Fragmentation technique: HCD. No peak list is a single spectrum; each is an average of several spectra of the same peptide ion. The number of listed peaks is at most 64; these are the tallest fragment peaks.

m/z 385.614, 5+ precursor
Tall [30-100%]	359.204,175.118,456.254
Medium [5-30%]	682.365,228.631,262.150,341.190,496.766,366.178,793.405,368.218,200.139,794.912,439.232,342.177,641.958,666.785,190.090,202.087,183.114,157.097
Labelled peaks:
| m/z | ion |
|---|---|
| 175.118 | y1 +R |
| 262.150 | y2 +S |
| 359.204 | y3 +P |
| 456.254 | y4 +P |
| 228.631 | y4++ |
| 200.139 | b2 +AK |
| 496.766 | b9++ |
| 341.190 | y3-H2O |
| 342.177 | y3-NH3 |
| 439.232 | y4-NH3 |
| 183.114 | b2-NH3 |
ID: AKGQPREPQVYTLPPSR
Confidence in the match: high, 90%
Share of listed intensity explained: 73%
Bond coverage: 6 of 16